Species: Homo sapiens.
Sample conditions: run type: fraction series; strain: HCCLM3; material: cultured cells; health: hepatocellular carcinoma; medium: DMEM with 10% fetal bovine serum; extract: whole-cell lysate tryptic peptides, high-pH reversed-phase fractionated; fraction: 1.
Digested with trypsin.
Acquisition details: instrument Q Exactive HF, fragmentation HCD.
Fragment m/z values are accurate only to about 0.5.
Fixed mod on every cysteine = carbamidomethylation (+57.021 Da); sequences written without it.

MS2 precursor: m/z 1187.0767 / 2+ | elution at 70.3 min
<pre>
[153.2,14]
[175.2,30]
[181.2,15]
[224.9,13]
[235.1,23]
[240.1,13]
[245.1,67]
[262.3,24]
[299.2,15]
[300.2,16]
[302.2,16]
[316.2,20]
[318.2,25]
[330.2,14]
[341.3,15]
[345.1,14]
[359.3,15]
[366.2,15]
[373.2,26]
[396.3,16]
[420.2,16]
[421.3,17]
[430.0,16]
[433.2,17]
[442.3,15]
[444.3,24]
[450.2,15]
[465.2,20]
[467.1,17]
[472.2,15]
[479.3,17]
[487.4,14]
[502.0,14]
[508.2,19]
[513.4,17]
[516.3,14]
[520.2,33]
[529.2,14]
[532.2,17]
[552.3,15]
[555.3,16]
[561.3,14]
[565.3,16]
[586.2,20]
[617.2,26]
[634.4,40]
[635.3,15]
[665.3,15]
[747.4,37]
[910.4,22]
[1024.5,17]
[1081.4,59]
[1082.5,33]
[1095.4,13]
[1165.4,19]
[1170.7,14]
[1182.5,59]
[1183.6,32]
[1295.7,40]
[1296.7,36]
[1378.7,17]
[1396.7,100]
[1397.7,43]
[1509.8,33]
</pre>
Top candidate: YGPM[+15.9949]AGGTLLTLTGNYLNSGNSR
Confidence in the match: 0.99
Modifications: oxidation on M4
Formula: C101H161N29O35S
Mass error: -1.8 ppm
Backbone bonds with an ion: 15 of 22
Species: Homo sapiens
Order not fixed by the main ion series: Y1-P3, A5-L9, G20-N21
Fragment ions: 175.2: y1, 262.3: y2, 433.2: y4, 520.2: y5, 634.4: y6, 747.4: y7, 910.4: y8, 1024.5: y9, 1081.4: y10, 1182.5: y11, 1295.7: y12, 1396.7: y13, 1509.8: y14, 318.2: b3, 465.2: b4, 245.1: y2-NH3, 617.2: y6-NH3, 1378.7: y13-H2O, 300.2: b3-H2O, 508.2: a5, 565.3: a6, 635.3: y6 iso1, 1082.5: y10 iso1, 1183.6: y11 iso1, 1296.7: y12 iso1, 1397.7: y13 iso1